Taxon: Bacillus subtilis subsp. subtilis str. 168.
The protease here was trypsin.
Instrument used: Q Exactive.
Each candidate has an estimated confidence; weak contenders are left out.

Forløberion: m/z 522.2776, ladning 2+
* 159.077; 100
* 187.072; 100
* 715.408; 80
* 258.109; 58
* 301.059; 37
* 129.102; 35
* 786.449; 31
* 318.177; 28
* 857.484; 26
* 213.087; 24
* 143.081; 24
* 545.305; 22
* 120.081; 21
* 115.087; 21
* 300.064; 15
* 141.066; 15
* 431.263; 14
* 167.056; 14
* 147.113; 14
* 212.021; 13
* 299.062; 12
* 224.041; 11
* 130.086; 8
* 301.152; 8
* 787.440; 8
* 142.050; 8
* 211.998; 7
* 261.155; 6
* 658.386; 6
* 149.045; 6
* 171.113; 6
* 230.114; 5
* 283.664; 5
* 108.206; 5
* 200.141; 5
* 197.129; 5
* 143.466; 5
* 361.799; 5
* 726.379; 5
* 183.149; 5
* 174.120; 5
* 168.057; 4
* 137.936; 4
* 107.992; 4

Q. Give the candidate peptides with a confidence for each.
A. N(+0.98)AAAGLNLGGGK
Match probability: 98%
Alternatives: none

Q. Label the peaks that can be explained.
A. 115.09 int. AA-CO, 129.10 y1-H2O, 130.09 y1-NH3, 143.08 int. AA, 147.11 y1, 159.08 a2, 171.11 int. GL, 187.07 b2, 230.11 a3, 258.11 b3, 261.16 y3, 301.15 y4-NH3, 318.18 y4, 431.26 y5, 545.31 y6, 658.39 y7, 715.41 y8, 726.38 b8, 786.45 y9, 857.48 y10

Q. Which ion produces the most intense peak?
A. At m/z 159.077 the ion is a2, which denotes the first 2 residues (NA), charge 1+, minus CO.

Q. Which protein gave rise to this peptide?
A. Leucine dehydrogenase (yqiT, P54531), residues 69 to 80.

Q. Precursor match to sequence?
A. Referenced to the computed m/z of 522.2776, the error is -0.1 ppm.